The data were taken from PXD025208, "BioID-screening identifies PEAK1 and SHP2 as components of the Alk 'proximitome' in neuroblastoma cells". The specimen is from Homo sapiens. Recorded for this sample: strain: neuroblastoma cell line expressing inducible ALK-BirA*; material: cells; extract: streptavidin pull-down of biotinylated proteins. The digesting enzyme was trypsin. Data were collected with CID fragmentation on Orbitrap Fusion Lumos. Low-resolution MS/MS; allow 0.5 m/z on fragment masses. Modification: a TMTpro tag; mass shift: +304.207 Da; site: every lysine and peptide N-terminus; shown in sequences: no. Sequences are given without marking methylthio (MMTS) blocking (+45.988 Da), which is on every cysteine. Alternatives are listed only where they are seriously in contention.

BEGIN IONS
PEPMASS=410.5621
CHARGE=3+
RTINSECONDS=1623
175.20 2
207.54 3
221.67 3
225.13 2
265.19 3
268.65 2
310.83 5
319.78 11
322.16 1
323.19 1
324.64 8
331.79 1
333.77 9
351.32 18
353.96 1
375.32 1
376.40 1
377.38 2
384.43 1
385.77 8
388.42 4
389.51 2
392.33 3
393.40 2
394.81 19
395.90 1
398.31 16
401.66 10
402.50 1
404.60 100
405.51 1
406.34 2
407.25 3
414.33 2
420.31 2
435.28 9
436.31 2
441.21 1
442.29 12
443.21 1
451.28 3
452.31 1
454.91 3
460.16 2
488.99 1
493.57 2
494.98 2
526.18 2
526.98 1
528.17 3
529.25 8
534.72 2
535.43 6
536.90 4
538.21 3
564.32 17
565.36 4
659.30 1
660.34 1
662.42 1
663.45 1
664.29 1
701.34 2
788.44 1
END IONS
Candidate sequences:
- HSHEIFR	very strong, 99%
PTMs: only the fixed ones | Molecular formula: C49[13C]7H85N15[15N]2O14 | Theoretical neutral mass: 1228.6637 Da | Precursor error: +0.6 ppm | Explained intensity: 64% | Bond coverage: 5 of 6 | Protein: Transcription termination factor 1 (TTF1, Q15361) | Location: 32-38 | Taxon: Homo sapiens
Peak annotations: 221.67 b1^2, 265.19 b2^2, 333.77 b3^2, 351.32 y5^2, 394.81 y6^2, 398.31 b4^2, 404.60 prec-18^3, 435.28 y3, 436.31 y3 13C, 442.29 b1, 443.21 b1 13C, 454.91 b5^2, 529.25 b2, 564.32 y4, 565.36 y4 13C, 701.34 y5